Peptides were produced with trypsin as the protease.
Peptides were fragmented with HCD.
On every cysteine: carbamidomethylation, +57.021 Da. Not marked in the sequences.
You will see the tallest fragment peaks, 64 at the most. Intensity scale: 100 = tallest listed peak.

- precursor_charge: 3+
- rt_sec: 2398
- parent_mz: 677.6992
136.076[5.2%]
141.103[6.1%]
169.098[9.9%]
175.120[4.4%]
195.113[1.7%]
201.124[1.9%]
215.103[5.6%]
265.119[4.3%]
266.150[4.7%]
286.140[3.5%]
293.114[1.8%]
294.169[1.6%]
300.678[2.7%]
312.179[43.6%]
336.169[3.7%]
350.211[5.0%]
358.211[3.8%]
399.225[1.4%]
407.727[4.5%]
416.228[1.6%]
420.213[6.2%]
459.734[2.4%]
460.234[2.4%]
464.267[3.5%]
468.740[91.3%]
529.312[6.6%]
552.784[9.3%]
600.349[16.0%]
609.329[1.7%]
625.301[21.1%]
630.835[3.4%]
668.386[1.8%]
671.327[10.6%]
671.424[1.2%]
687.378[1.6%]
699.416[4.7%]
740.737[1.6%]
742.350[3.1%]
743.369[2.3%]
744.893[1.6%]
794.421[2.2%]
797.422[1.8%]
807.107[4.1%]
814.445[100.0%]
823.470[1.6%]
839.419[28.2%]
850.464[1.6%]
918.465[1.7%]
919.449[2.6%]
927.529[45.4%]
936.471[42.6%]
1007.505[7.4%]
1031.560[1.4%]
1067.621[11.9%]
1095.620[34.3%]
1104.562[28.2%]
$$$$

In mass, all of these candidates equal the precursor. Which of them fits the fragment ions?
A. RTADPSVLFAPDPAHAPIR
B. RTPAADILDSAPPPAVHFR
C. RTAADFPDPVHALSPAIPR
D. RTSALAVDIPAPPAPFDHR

Choose D, RTSALAVDIPAPPAPFDHR. Matched b and y ion counts: 2 for A, 2 for B, 1 for C and 23 for D.

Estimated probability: 99%
Fragment assignments: int(PA-CO) = 141.103; int(PA) = 169.098; y1 = 175.120; int(PP) = 195.113; int(VD) = 215.103; int(PAP) = 266.150; int(AVD) = 286.140; y2-H2O = 294.169; b6^2+ = 300.678; y2 = 312.179; y5^2+ = 336.169; b7^2+ = 350.211; int(LAVD) = 399.225; b8^2+ = 407.727; b4 = 416.228; y7^2+ = 420.213; y8-H2O^2+ = 459.734; y8-H2O^2+ M+1 = 460.234; b9^2+ = 464.267; y8^2+ = 468.740; b5 = 529.312; y10^2+ = 552.784; b6 = 600.349; y11^2+ = 609.329; int(PPAPFD) = 625.301; y5 = 671.327; a7 = 671.424; b7 = 699.416; b8-NH3 = 797.422; b8 = 814.445; y7 = 839.419; y8-H2O = 918.465; y8-NH3 = 919.449; b9 = 927.529; y8 = 936.471; y9 = 1007.505; a11 = 1067.621; b11 = 1095.620; y10 = 1104.562